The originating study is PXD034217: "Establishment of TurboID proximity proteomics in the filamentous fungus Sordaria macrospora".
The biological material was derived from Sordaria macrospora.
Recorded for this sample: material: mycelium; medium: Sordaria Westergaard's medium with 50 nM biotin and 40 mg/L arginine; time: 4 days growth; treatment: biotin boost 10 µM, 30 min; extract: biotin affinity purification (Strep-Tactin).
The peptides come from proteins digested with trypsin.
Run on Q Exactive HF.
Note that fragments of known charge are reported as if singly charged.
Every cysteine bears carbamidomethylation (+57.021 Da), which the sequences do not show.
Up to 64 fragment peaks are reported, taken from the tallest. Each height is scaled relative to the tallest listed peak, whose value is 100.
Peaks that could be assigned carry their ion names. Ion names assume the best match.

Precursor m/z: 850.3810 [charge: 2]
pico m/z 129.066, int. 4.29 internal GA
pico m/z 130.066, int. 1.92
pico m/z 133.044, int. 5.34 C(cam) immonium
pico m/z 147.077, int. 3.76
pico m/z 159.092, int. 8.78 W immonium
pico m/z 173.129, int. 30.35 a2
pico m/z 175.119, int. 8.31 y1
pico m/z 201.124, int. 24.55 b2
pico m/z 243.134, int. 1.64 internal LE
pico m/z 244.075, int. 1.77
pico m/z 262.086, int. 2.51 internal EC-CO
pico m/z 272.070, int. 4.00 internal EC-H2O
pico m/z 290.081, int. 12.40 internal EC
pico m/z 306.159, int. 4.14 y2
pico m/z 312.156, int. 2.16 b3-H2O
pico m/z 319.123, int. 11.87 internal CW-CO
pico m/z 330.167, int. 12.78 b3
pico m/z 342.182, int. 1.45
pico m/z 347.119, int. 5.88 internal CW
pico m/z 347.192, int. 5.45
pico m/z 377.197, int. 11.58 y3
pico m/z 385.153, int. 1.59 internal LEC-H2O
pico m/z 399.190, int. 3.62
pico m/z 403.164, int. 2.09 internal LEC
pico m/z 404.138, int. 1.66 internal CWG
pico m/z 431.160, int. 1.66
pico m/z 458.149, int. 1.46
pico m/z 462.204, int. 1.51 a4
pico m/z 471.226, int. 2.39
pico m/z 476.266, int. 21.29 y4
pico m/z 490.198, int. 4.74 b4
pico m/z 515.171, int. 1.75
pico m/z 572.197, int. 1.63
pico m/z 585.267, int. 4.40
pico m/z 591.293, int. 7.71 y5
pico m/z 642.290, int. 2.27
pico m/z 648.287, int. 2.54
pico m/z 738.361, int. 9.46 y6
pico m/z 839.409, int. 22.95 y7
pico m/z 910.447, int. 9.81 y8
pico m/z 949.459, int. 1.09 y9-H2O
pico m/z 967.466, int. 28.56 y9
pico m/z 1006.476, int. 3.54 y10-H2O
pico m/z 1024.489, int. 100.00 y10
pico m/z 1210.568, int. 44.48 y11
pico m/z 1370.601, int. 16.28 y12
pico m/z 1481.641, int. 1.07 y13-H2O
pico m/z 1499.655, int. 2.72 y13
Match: SLECWGGATFDVAMR - very high, 99%
Mods: only the fixed ones
Molecular formula: C73H110N20O23S2
Theoretical neutral mass: 1698.7494 Da
Precursor mass error: -1.2 ppm
Share of listed intensity explained: 92%
Bond coverage: 13 of 14
Protein match: Pyruvate carboxylase (SMACR_05967, A0A8S8ZUM7)
Position in protein: 576-590
Species: Sordaria macrospora
Measured neutral mass: 1698.747 Da
Cleavage: one end was not made by the enzyme
Order not shown by the fragments: S1-L2